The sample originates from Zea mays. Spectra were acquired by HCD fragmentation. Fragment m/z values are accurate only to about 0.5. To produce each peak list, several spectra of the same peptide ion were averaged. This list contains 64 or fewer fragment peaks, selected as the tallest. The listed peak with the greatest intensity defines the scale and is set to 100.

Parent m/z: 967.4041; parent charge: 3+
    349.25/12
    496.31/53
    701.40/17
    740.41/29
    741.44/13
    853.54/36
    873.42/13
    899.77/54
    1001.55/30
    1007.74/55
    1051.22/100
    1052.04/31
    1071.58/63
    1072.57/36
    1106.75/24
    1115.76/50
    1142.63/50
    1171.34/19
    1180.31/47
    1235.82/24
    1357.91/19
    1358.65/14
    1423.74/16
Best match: VSPEEEESGDSESDSGHAAFLEDFSSR
Match confidence: 0.90
Formula: C119H174N32O53; Theoretical neutral mass: 2899.1904 Da; Intensity explained: 82%; Bond coverage: 13 of 26
Assignments:
349.25  y3
496.31  y4
701.40  y20+++
740.41  y6
741.44  y6 iso1
853.54  y7
873.42  y24+++
1007.74  y19++
1051.22  y20++
1071.58  y9
1072.57  y9 iso1
1106.75  y21-H2O++
1115.76  y21++
1142.63  y10
1180.31  y22++
1235.82  y23-H2O++
1357.91  y25++
1423.74  y13